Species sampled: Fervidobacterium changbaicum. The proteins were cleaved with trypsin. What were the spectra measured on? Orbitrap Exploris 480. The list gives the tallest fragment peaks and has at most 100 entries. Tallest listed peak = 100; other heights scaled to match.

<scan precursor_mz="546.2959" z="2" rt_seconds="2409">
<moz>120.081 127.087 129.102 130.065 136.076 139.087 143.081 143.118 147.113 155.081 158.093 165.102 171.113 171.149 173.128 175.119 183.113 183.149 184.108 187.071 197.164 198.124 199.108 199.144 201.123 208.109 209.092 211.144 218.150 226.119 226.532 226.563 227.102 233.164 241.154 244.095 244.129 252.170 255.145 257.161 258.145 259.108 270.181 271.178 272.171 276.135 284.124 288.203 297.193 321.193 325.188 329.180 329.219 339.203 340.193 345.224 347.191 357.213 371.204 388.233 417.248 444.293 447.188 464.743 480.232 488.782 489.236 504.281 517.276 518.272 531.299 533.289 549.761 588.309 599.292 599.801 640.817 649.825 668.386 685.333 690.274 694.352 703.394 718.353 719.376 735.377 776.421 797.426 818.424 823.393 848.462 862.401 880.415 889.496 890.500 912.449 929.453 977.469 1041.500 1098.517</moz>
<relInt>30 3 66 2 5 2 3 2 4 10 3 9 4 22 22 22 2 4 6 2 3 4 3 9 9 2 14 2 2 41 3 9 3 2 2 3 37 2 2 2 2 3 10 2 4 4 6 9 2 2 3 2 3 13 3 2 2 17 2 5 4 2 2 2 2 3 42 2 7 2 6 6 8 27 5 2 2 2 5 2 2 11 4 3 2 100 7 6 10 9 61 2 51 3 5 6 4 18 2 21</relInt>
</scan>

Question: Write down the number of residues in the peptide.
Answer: 9 amino acid residues.

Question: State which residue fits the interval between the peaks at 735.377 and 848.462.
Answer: The match is leucine or isoleucine (L/I): gap 113.085, residue mass 113.084.

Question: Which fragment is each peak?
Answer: y1+ +R (175.119), y3+ +NV (388.233), y4+ +E (517.276), y5+ +A (588.309), y6+ +F (735.377), y7+ +I (848.462), y8++ +K (488.782), b2+ +DK (244.129), b3+ +I (357.213), b4+ +F (504.281), y1-NH3+ (158.093), y2-NH3+ (257.161), y3-NH3+ (371.204), y6-NH3+ (718.353), b2-H2O+ (226.119), b2-NH3+ (227.102), b3-H2O+ (339.203), a3+ (329.219), Imm-F (120.081)

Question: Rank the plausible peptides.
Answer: DKIFAENVR (99%)

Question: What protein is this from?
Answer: Peptide ABC transporter substrate-binding protein (CBS1_06675, A0ABX5QSF3), residues 512 to 520.